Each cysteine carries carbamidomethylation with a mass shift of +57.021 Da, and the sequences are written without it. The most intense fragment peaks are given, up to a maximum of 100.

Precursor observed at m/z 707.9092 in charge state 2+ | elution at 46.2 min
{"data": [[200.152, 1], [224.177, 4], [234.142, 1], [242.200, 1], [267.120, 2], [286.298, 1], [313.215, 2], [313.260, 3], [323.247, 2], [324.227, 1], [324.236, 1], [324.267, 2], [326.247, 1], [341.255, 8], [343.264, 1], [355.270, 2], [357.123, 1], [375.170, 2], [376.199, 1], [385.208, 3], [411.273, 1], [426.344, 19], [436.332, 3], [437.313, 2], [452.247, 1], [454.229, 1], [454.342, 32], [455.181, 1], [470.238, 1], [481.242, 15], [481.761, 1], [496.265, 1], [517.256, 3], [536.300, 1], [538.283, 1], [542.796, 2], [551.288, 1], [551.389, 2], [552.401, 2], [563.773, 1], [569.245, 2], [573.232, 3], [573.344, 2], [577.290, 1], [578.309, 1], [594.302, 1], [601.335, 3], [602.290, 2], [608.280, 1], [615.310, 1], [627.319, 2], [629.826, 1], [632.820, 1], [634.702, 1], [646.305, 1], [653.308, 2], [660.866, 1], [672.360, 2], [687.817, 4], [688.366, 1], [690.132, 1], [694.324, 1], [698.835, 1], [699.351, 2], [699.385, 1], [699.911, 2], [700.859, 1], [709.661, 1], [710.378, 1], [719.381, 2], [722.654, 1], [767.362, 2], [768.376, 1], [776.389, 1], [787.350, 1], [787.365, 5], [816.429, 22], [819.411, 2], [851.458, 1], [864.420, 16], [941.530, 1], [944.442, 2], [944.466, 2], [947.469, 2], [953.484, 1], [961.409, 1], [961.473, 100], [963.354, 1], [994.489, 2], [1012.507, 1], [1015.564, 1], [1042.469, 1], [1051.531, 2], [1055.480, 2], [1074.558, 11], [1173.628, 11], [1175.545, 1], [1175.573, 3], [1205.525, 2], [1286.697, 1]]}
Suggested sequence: KLVIPPSLGYGDR
Confidence: near certain, 99%
PTMs: none; Calculated mass: 1413.7980 Da; Share of listed intensity explained: 63%; From protein: peptidylprolyl isomerase (EDS130_LOCUS40470, A0A815QPG6); Order not shown by the fragments: S7-R13
What each peak is: 767.362 y7; 864.420 y8 +P; 961.473 y9 +P; 481.242 y9^2; 1074.558 y10 +I; 1173.628 y11 +V; 1286.697 y12 +L; 341.255 b3 +KLV; 454.342 b4 +I; 551.389 b5 +P; 944.442 y9-17; 578.309 y11-18^2; 224.177 b2-18; 323.247 b3-18; 324.227 b3-17; 436.332 b4-18; 437.313 b4-17; 313.260 a3; 426.344 a4; 699.385 precursor-17^2; 452.247 internal PPSLG; 615.310 internal PPSLGY

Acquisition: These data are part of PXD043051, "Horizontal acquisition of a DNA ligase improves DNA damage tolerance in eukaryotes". Species: Adineta vaga. Experimental condition: material: whole animal soluble protein extract. The digest was prepared with trypsin. What were the spectra measured on? timsTOF Pro.